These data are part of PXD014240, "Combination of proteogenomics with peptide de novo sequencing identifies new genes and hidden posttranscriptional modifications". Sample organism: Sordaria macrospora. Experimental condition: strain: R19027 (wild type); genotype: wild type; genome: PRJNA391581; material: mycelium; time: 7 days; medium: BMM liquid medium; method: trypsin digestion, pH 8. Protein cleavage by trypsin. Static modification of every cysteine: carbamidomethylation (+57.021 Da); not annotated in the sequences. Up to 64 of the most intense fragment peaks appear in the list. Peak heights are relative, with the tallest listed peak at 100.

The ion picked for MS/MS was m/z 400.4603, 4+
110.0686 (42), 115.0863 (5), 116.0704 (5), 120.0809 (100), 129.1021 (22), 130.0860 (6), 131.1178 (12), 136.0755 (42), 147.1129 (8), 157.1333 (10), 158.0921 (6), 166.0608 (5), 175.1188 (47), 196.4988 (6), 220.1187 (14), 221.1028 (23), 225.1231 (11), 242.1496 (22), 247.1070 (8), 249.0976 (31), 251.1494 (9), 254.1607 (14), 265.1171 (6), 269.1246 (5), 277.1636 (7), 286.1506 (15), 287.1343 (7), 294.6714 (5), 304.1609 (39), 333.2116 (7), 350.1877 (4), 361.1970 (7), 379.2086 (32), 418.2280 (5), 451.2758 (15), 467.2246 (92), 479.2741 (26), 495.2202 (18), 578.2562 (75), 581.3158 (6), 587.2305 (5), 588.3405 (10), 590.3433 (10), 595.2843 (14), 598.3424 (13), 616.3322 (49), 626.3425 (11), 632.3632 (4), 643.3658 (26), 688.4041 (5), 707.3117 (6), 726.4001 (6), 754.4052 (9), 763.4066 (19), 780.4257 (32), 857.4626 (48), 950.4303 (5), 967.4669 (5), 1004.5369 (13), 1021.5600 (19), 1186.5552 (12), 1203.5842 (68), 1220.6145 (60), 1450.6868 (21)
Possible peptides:
  IQHPRPQFQYER (confidence 0.99)
Modified residues: none | Calculated monoisotopic mass: 1597.8114 Da | Precursor error: +0.5 ppm | Matched intensity: 56% | Source protein: Plasma membrane channel protein (SMACR_00943, A0A8S8ZTD7) | Protein positions: 261-272 | Species: Sordaria macrospora | Measured neutral mass: 1597.812 Da
Labelled peaks:
- 120.0809: Imm-F
- 136.0755: Imm-Y
- 158.0921: y1-NH3
- 175.1188: y1
- 225.1231: b2-NH3
- 242.1496: b2
- 254.1607: internal PR
- 286.1506: y2-H2O
- 287.1343: y2-NH3
- 304.1609: y2
- 361.1970: b3-H2O
- 379.2086: b3
- 467.2246: y3
- 479.2741: internal PRPQ
- 578.2562: y4-NH3
- 595.2843: y4
- 626.3425: internal PRPQF
- 632.3632: b5
- 950.4303: y7-NH3
- 967.4669: y7
- 1004.5369: b8
- 1203.5842: y9-NH3
- 1220.6145: y9